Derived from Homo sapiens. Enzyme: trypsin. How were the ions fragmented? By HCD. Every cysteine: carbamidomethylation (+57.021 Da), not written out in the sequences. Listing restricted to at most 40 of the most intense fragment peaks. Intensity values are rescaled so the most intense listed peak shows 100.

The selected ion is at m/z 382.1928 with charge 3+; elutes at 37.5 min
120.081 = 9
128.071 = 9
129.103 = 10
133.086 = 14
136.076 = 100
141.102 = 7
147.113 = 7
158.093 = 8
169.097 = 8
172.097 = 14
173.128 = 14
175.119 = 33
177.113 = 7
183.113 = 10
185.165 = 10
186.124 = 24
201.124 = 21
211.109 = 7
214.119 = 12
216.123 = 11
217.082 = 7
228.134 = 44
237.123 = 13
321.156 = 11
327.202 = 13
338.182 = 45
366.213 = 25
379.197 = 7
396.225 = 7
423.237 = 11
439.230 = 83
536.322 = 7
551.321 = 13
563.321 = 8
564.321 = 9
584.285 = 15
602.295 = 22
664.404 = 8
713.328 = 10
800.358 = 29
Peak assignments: 175.12 y1 +R; 338.18 y2 +Y; 439.23 y3 +T; 602.30 y4 +Y; 228.13 b2 +IN; 327.20 b3 +V; 158.09 y1-17; 321.16 y2-17; 584.29 y4-18; 713.33 y5-18; 800.36 y6-18; 211.11 b2-17; 396.23 b4-18; 186.12 internal NV-28; 214.12 internal NV; 217.08 internal SE; 136.08 imm(Y)
Peptide: INVSEYTYR (very strong)
Formula: C51H77N13O17 | Precursor mass error: +0.5 ppm | Share of listed intensity explained: 65% | Protein match: Guanylate cyclase soluble subunit beta-1 (GUCY1B1, Q02153) | Organism: Homo sapiens | Observed mass: 1143.557 Da | Order not shown by the fragments: I1-N2, S4-E5